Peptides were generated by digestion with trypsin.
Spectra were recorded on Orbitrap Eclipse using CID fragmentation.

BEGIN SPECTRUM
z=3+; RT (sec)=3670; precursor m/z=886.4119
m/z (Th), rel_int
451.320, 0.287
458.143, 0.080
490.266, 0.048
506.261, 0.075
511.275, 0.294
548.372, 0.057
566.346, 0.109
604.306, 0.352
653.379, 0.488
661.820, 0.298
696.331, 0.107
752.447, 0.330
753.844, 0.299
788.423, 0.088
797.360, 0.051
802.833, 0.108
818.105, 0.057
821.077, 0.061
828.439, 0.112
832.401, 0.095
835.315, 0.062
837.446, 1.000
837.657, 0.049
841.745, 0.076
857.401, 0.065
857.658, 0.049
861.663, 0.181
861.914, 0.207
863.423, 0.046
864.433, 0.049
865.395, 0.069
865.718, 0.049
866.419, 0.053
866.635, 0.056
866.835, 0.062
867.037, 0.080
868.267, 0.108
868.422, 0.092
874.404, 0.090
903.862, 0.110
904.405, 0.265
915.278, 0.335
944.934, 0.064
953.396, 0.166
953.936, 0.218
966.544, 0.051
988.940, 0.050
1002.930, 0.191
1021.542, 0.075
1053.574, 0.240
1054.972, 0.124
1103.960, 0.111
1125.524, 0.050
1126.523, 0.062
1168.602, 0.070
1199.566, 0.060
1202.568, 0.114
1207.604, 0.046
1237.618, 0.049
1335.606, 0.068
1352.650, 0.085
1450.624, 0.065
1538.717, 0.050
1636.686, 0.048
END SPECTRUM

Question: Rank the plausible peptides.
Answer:
  [TMTpro]-SRVVC[Carbamidomethyl]DADDS[Phospho]DSDVVSDK[TMTpro], very high

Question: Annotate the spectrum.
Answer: 451.32 [y1]; 511.28 [b6^2]; 566.35 [y2]; 604.31 [b8^2]; 653.38 [y3]; 661.82 [b9^2]; 696.33 [b10-H3PO4^2]; 752.45 [y4]; 753.84 [b11-H3PO4^2]; 797.36 [b12-H3PO4^2]; 802.83 [b11^2]; 903.86 [b13^2]; 904.41 [b14-H3PO4^2]; 953.40 [b14^2]; 953.94 [b15-H3PO4^2]; 966.54 [y6]; 1002.93 [b15^2]; 1021.54 [b6]; 1053.57 [y7]; 1054.97 [b17-H3PO4^2]; 1103.96 [b17^2]; 1168.60 [y8]; 1207.60 [b8]; 1237.62 [y9-H3PO4]; 1335.61 [y9]; 1352.65 [y10-H3PO4]; 1450.62 [y10]; 1538.72 [y12-H3PO4]; 1636.69 [y12]

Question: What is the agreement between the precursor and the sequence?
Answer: Expected m/z 886.4134; deviation -1.7 ppm.